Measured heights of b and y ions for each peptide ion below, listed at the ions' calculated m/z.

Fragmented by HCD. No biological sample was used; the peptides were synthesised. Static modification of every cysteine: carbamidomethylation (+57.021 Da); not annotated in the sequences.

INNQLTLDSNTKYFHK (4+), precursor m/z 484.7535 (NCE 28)
picco 147.113: 40 <y1>
picco 228.134: 18 <b2>
picco 284.172: 7 <y2>
picco 342.177: 9 <b3>
picco 342.179: 9 <y8+++>
picco 412.227: 4 <y6++>
picco 418.216: 5 <y10+++>
picco 431.240: 5 <y3>
picco 451.898: 5 <y11+++>
picco 469.248: 8 <y7++>
picco 470.236: 64 <b4>
picco 512.764: 26 <y8++>
picco 583.320: 17 <b5>
picco 594.303: 10 <y4>
picco 626.820: 87 <y10++>
picco 677.344: 100 <y11++>
picco 684.367: 3 <b6>
picco 722.398: 4 <y5>
picco 733.886: 4 <y12++>
picco 823.446: 3 <y6>
picco 937.489: 3 <y7>
picco 1024.521: 5 <y8>
picco 1139.548: 7 <y9>

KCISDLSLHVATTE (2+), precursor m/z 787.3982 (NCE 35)
picco 148.060: 16 <y1>
picco 249.108: 35 <y2>
picco 289.133: 34 <b2>
picco 350.156: 8 <y3>
picco 402.217: 13 <b3>
picco 421.193: 2 <y4>
picco 489.249: 4 <b4>
picco 520.261: 4 <y5>
picco 527.771: 100 <b9++>
picco 577.305: 31 <b10++>
picco 604.276: 13 <b5>
picco 612.824: 20 <b11++>
picco 657.320: 24 <y6>
picco 663.348: 5 <b12++>
picco 713.872: 2 <b13++>
picco 717.360: 11 <b6>
picco 770.404: 4 <y7>
picco 804.392: 16 <b7>
picco 857.436: 4 <y8>
picco 917.476: 66 <b8>
picco 970.520: 3 <y9>
picco 1054.535: 16 <b9>
picco 1085.547: 3 <y10>
picco 1153.603: 9 <b10>
picco 1172.579: 8 <y11>
picco 1224.641: 3 <b11>
picco 1285.663: 5 <y12>
picco 1445.694: 3 <y13>

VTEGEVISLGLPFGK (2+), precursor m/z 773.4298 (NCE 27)
picco 147.113: 4 <y1>
picco 201.123: 25 <b2>
picco 204.134: 12 <y2>
picco 330.166: 4 <b3>
picco 387.187: 10 <b4>
picco 448.255: 100 <y4>
picco 516.230: 23 <b5>
picco 561.340: 9 <y5>
picco 615.298: 21 <b6>
picco 618.361: 46 <y6>
picco 673.372: 4 <y13++>
picco 728.383: 9 <b7>
picco 731.445: 18 <y7>
picco 815.415: 3 <b8>
picco 818.477: 69 <y8>
picco 931.561: 63 <y9>
picco 985.520: 7 <b10>
picco 1030.630: 33 <y10>
picco 1098.604: 4 <b11>
picco 1159.672: 8 <y11>
picco 1216.694: 25 <y12>
picco 1345.736: 19 <y13>
picco 1446.784: 4 <y14>

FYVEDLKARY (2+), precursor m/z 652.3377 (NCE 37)
picco 182.081: 4 <y1>
picco 311.139: 54 <b2>
picco 325.703: 4 <y5++>
picco 338.182: 7 <y2>
picco 383.216: 4 <y6++>
picco 409.219: 20 <y3>
picco 410.207: 5 <b3>
picco 447.738: 9 <y7++>
picco 448.232: 2 <b7++>
picco 497.272: 11 <y8++>
picco 537.314: 26 <y4>
picco 578.803: 4 <y9++>
picco 650.398: 67 <y5>
picco 765.425: 53 <y6>
picco 894.468: 92 <y7>
picco 895.456: 24 <b7>
picco 993.536: 100 <y8>
picco 1156.600: 16 <y9>

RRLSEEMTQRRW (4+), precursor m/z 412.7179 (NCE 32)
picco 157.108: 16 <b2++>
picco 321.688: 28 <b5++>
picco 361.198: 12 <y2>
picco 373.706: 9 <y5++>
picco 386.209: 100 <b6++>
picco 439.227: 30 <y6++>
picco 451.729: 24 <b7++>
picco 503.748: 44 <y7++>
picco 568.269: 25 <y8++>
picco 611.785: 25 <y9++>
picco 668.327: 14 <y10++>

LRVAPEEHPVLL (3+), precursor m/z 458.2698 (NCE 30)
picco 132.102: 55 <y1>
picco 220.653: 1 <b4++>
picco 245.186: 12 <y2>
picco 269.179: 1 <b5++>
picco 270.192: 2 <b2>
picco 333.700: 1 <b6++>
picco 369.261: 2 <b3>
picco 398.222: 1 <b7++>
picco 440.298: 5 <b4>
picco 441.307: 2 <y4>
picco 466.751: 91 <b8++>
picco 467.256: 45 <y8++>
picco 515.277: 36 <b9++>
picco 564.812: 100 <b10++>
picco 621.354: 26 <b11++>
picco 666.393: 6 <b6>
picco 795.436: 23 <b7>
picco 932.495: 25 <b8>
picco 933.504: 12 <y8>

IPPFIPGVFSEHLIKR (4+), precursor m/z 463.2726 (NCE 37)
picco 175.119: 100 <y1>
picco 211.144: 47 <b2>
picco 416.298: 68 <y3>
picco 441.761: 59 <y7++>
picco 455.265: 52 <b4>
picco 515.296: 51 <y8++>
picco 529.382: 43 <y4>
picco 568.349: 35 <b5>
picco 641.867: 48 <y11++>
picco 666.441: 38 <y5>
picco 795.484: 47 <y6>
picco 882.516: 42 <y7>

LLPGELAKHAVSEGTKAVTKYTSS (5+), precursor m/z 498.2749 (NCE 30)
picco 106.050: 26 <y1>
picco 193.082: 32 <y2>
picco 227.175: 100 <b2>
picco 294.130: 11 <y3>
picco 393.206: 10 <y7++>
picco 457.193: 6 <y4>
picco 492.772: 14 <y9++>
picco 510.292: 2 <b5>
picco 543.295: 3 <y10++>
picco 555.953: 61 <y16+++>
picco 571.806: 20 <y11++>
picco 585.288: 13 <y5>
picco 598.651: 6 <y17+++>
picco 622.330: 11 <y18+++>
picco 636.328: 10 <y12++>
picco 660.025: 12 <y19+++>
picco 679.844: 34 <y13++>
picco 686.336: 42 <y6>
picco 703.039: 15 <y20+++>
picco 722.046: 71 <y21+++>
picco 729.378: 20 <y14++>
picco 754.397: 9 <y22+++>
picco 764.896: 29 <y15++>
picco 785.404: 27 <y7>
picco 833.426: 14 <y16++>
picco 856.441: 23 <y8>
picco 897.473: 2 <y17++>
picco 984.536: 3 <y9>

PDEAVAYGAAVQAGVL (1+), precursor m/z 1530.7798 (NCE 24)
picco 413.167: 4 <b4>
picco 487.287: 5 <y5>
picco 512.235: 7 <b5>
picco 583.272: 10 <b6>
picco 746.336: 18 <b7>
picco 785.452: 17 <y9>
picco 803.357: 9 <b8>
picco 874.394: 33 <b9>
picco 945.431: 51 <b10>
picco 948.515: 19 <y10>
picco 1019.552: 16 <y11>
picco 1044.500: 86 <b11>
picco 1172.558: 46 <b12>
picco 1243.595: 67 <b13>
picco 1300.617: 22 <b14>
picco 1399.685: 100 <b15>

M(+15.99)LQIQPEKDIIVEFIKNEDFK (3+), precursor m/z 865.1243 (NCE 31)
picco 147.113: 26 <y1>
picco 261.127: 39 <b2>
picco 294.181: 100 <y2>
picco 389.185: 97 <b3>
picco 390.698: 2 <y6++>
picco 409.208: 12 <y3>
picco 447.240: 2 <y7++>
picco 502.269: 33 <b4>
picco 520.774: 11 <y8++>
picco 538.251: 6 <y4>
picco 550.276: 44 <b9++>
picco 585.295: 12 <y9++>
picco 606.818: 13 <b10++>
picco 630.328: 29 <b5>
picco 634.830: 11 <y10++>
picco 652.294: 40 <y5>
picco 663.360: 7 <b11++>
picco 691.372: 6 <y11++>
picco 712.895: 6 <b12++>
picco 747.914: 3 <y12++>
picco 777.416: 5 <b13++>
picco 780.389: 50 <y6>
picco 805.427: 2 <y13++>
picco 856.423: 6 <b7>
picco 869.475: 11 <y14++>
picco 893.473: 31 <y7>
picco 907.492: 3 <b15++>
picco 933.996: 2 <y15++>
picco 982.522: 81 <y16++>
picco 984.518: 2 <b8>
picco 1028.561: 2 <b17++>
picco 1040.541: 36 <y8>
picco 1046.552: 9 <y17++>
picco 1099.545: 22 <b9>
picco 1103.094: 18 <y18++>
picco 1150.596: 16 <b19++>
picco 1167.123: 9 <y19++>
picco 1169.584: 45 <y9>
picco 1212.629: 22 <b10>
picco 1223.665: 3 <y20++>
picco 1268.652: 49 <y10>
picco 1325.713: 11 <b11>
picco 1381.736: 23 <y11>
picco 1424.782: 2 <b12>
picco 1494.820: 7 <y12>
picco 1553.824: 4 <b13>
picco 1609.847: 7 <y13>
picco 1700.893: 1 <b14>
picco 1737.942: 1 <y14>
picco 1964.037: 4 <y16>

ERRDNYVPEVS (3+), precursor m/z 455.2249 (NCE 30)
picco 106.050: 16 <y1>
picco 205.118: 3 <y2>
picco 279.143: 1 <b4++>
picco 286.151: 1 <b2>
picco 336.165: 1 <b5++>
picco 417.696: 7 <b6++>
picco 442.252: 1 <b3>
picco 467.230: 23 <b7++>
picco 515.757: 7 <b8++>
picco 557.279: 2 <b4>
picco 580.278: 100 <b9++>
picco 629.812: 8 <b10++>
picco 671.322: 1 <b5>
picco 834.385: 1 <b6>
picco 933.454: 1 <b7>
picco 1159.549: 1 <b9>